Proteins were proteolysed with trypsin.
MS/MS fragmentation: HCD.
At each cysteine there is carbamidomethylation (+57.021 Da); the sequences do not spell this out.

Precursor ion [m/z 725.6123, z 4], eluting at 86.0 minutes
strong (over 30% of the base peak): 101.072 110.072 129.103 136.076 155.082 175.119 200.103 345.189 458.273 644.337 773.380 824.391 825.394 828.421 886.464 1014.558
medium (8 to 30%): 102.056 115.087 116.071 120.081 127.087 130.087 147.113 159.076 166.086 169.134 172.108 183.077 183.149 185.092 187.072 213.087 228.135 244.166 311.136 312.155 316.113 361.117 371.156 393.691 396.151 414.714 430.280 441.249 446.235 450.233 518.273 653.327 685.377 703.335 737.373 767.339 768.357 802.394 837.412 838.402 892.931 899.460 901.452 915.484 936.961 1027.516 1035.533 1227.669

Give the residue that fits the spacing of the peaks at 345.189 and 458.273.
The gap is 113.084, which matches leucine or isoleucine (L/I), residue mass 113.084.

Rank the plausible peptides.
STRIPGTDAQAQAEDMNVKLEGEPSVR [99%]

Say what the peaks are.
y(1) at 175.119, y(6) at 644.337, y(7) at 773.380, y(8) at 886.464, y(9) at 1014.558, y(11) at 1227.669, y(13)++ at 737.373, y(15)++ at 837.412, y(17)++ at 936.961, b(3) at 345.189, b(4) at 458.273, b(8) at 828.421, b(8)++ at 414.714, b(9) at 899.460, b(9)++ at 450.233, b(10) at 1027.516, y(3)-H2O++ at 172.108, y(16)-NH3++ at 892.931, b(4)-NH3 at 441.249, a(4) at 430.280, int PG-CO at 127.087, int PG at 155.082, int GT at 159.076, int PS at 185.092, int DA at 187.072, int AQ at 200.103, int AED at 316.113, int DMN at 361.117, int PGTD at 371.156, immonium Q at 101.072, immonium E at 102.056

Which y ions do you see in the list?
y1, y6, y7, y8, y9, y11, y13, y15 and y17.